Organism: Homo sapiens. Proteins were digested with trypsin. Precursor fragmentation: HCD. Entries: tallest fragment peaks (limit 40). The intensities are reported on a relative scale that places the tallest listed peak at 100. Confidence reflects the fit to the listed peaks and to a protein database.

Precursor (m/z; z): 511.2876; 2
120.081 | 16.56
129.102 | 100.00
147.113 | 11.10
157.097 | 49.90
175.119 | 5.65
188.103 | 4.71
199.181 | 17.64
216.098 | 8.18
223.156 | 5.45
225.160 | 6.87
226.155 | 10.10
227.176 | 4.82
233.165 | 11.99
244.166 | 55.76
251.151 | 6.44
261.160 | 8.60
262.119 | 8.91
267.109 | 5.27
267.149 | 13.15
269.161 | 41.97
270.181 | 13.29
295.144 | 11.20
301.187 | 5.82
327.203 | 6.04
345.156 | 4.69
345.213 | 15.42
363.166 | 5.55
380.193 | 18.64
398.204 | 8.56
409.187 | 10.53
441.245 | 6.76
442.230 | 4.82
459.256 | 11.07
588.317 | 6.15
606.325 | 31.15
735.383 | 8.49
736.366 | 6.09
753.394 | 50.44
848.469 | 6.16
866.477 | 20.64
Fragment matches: 147.113 [y1+ +K]; 244.166 [y2+ +P]; 345.213 [y3+ +T]; 459.256 [y4+ +N]; 606.325 [y5+ +F]; 753.394 [y6+ +F]; 866.477 [y7+ +L]; 129.102 [y1-H2O+]; 226.155 [y2-H2O+]; 327.203 [y3-H2O+]; 441.245 [y4-H2O+]; 442.230 [y4-NH3+]; 588.317 [y5-H2O+]; 735.383 [y6-H2O+]; 736.366 [y6-NH3+]; 848.469 [y7-H2O+]; 345.156 [int. FNT-H2O]; 363.166 [int. FNT]; 409.187 [int. FFN]; 120.081 [immonium F]
Ranking:
* [Acetyl]-ILFFNTPK 99%
Chemical formula: C51H76N10O12
Theoretical neutral mass: 1020.5644 Da
Error: -3.7 ppm
Share of listed intensity explained: 60%
Source protein: 26S proteasome non-ATPase regulatory subunit 8 (PSMD8, P48556)
Order not fixed by the main ion series: none